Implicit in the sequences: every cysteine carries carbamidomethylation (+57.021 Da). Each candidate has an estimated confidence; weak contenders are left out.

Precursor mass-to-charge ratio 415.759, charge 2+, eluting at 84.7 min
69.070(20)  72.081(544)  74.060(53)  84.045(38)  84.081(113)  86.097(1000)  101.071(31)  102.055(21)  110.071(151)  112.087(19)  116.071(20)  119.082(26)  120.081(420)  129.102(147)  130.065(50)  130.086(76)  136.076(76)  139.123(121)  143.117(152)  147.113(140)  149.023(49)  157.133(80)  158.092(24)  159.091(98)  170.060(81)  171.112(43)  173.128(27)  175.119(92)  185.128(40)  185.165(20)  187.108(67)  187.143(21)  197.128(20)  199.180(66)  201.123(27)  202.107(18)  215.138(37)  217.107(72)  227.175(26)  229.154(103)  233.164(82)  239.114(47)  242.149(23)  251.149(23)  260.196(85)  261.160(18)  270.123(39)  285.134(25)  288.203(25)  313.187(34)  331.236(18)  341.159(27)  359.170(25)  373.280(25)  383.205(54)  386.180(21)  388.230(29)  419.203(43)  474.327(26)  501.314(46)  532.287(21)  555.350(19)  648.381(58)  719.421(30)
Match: VAWTLIK - almost certain
Modifications: none
Chemical formula: C41H67N9O9
Calculated monoisotopic mass: 829.5062 Da
Explained intensity: 56%
Species: Schistosoma mansoni
Measured neutral mass: 829.503 Da
Residues the ladder does not order: V1-A2
Peak identities: 147.11 [y1] | 260.20 [y2] | 373.28 [y3] | 474.33 [y4] | 171.11 [b2] | 129.10 [y1-H2O] | 130.09 [y1-NH3] | 229.15 [y4-NH3^2+] | 143.12 [a2] | 187.14 [int. TL-CO] | 197.13 [int. TL-H2O] | 199.18 [int. LI-CO] | 215.14 [int. TL] | 227.18 [int. LI] | 341.16 [int. AWT-H2O] | 359.17 [int. AWT] | 72.08 [imm. V] | 74.06 [imm. T] | 84.08 [imm. K-NH3] | 86.10 [imm. L/I] | 159.09 [imm. W]
Looks chimeric with: LAFLNVR, charge 2, m/z 416.76; its peaks: 175.12 [y1] | 185.13 [b2] | 388.23 [y3] | 501.31 [y4] | 648.38 [y5] | 719.42 [y6]

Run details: Sample from Schistosoma mansoni. Sample conditions: material: male posterior third (back end); time: adult, 45 days after mouse infection; sex: male. The protease used was trypsin.